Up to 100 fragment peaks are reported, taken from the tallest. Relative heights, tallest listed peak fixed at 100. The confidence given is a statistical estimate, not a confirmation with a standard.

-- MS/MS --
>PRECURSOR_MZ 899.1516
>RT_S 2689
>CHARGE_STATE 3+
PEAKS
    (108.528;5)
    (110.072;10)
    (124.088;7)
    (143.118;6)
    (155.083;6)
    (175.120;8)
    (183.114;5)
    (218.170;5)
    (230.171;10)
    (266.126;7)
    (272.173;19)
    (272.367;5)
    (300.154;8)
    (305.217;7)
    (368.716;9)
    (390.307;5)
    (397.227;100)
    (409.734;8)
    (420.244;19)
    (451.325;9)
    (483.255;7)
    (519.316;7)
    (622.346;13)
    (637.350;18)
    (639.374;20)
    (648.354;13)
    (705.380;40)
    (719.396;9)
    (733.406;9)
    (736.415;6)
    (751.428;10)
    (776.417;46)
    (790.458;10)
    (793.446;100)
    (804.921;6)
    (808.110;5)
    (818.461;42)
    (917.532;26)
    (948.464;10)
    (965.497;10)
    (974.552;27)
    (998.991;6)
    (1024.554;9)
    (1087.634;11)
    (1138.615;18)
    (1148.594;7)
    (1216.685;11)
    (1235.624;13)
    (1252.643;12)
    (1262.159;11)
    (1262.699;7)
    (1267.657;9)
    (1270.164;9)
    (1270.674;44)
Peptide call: [+304.2071]-DVEGIVGLEQVSSLGDGPPGGRPR - 0.99
Modified residues: a TMTpro tag on the N-terminus; Error: +2.5 ppm; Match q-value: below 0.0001; From protein: Myosin-14 (Myh14, Q6URW6); Location: 644-667; Organism: Mus musculus; Stretches of unproven order: Q10-V11, S12-L14, G15-D16, P19-R22
Fragment ions: [(793.446, "y8+"), (397.227, "y8++"), (776.417, "y8-NH3+"), (818.461, "b5+"), (705.380, "b4+"), (974.552, "b7+"), (917.532, "b6+"), (639.374, "y6+"), (272.173, "y2+"), (420.244, "b1+"), (1138.615, "y23++"), (648.354, "b3+"), (622.346, "y6-NH3+"), (1235.624, "y13-NH3+"), (1252.643, "y13+"), (1216.685, "b9+"), (1087.634, "b8+"), (948.464, "y10-NH3+"), (965.497, "y10+"), (1024.554, "y21++"), (719.396, "y7-NH3+"), (368.716, "y7++"), (175.120, "y1+"), (300.154, "internal EGI"), (305.217, "tag ion"), (1148.594, "y12-NH3+"), (483.255, "y10++"), (519.316, "b2+"), (155.083, "internal GP"), (736.415, "y7+"), (804.921, "y16++")]

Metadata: The material is from Mus musculus. Recorded for this sample: material: medial prefrontal cortex. The digestion used trypsin. The spectra were recorded on Orbitrap Fusion Lumos.